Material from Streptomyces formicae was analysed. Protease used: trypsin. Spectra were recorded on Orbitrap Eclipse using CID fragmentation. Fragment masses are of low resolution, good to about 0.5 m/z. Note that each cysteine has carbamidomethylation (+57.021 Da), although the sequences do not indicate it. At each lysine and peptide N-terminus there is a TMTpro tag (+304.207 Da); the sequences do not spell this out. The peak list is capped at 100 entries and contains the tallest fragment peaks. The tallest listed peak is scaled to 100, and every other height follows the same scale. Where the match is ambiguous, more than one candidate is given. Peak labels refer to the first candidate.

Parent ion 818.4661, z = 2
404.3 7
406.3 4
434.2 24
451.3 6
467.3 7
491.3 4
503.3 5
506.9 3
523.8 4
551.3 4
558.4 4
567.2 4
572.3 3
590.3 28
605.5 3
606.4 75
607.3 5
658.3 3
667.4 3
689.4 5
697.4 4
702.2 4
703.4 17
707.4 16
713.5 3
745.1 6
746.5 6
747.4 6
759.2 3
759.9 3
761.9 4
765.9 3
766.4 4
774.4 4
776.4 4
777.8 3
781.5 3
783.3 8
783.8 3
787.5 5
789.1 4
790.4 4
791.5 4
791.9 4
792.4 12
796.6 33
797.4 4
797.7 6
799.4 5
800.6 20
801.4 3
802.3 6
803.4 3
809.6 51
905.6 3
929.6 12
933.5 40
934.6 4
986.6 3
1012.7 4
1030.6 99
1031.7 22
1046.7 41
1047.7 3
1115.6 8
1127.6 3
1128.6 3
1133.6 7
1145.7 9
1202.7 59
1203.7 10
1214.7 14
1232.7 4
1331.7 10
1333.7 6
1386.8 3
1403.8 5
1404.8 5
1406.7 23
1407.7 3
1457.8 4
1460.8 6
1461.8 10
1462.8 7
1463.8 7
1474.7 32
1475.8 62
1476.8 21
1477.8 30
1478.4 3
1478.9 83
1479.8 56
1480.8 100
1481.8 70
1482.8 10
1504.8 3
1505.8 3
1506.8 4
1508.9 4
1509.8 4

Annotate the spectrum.
y4	404.3
a1	406.3
b1	434.2
b2	491.3
y5	503.3
y6-18	572.3
y6	590.3
b3	606.4
b3 isotope	607.3
b4-18	689.4
y7	703.4
b4	707.4
a5	792.4
y8-17	799.4
prec-18^2	809.6
y9	929.6
b6	933.5
b6 isotope	934.6
y10-18	1012.7
y10	1030.6
y10 isotope	1031.7
b7	1046.7
b7 isotope	1047.7
b8-18	1115.6
y11-18	1127.6
y11-17	1128.6
b8	1133.6
y11	1145.7
y12	1202.7
y12 isotope	1203.7
b9-18	1214.7
b9	1232.7
b10	1333.7
b11-18	1386.8
b11	1404.8
b12	1461.8
b12 isotope	1462.8

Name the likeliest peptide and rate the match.
EGDTLLISVTAGR
P(correct): 99%

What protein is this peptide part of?
Putative oxidoreductase (KY5_6139, A0A291QI11), residues 42 to 54.

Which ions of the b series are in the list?
b1, b2, b3, b4, b6, b7, b8, b9, b10, b11 and b12.